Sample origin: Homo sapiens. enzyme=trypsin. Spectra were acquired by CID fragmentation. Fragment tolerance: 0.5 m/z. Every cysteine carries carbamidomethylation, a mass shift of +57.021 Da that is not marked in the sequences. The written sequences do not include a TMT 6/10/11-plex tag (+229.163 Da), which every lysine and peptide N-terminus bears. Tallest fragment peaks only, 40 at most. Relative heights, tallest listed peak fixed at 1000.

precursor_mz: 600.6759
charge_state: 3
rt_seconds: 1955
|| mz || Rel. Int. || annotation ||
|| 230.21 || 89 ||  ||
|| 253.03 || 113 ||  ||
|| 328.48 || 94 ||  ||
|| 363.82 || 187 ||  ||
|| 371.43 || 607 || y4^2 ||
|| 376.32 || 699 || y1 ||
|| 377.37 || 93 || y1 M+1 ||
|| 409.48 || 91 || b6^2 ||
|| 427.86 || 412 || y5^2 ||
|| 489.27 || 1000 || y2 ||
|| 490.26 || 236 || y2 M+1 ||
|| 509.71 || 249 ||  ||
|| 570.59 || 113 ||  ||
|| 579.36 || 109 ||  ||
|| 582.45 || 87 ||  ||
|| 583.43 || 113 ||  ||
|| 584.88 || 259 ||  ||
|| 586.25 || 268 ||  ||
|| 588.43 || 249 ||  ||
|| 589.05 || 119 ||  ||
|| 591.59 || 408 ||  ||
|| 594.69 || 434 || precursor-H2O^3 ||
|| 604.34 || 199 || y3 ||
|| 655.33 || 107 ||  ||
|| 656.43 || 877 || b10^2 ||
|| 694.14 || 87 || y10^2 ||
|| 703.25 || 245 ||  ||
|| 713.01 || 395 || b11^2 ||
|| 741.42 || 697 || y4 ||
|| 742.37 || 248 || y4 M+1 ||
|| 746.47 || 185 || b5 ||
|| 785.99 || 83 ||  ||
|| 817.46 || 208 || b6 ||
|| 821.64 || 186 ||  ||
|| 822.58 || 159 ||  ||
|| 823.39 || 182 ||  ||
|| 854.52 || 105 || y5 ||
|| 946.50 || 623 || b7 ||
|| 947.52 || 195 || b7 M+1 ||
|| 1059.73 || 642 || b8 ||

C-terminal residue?
It is lysine (K).

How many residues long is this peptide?
12 amino acid residues.

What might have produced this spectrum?
1. AITACAELHDLK	99%

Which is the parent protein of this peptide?
Paladin (PALD1, Q9ULE6), residues 378 to 389.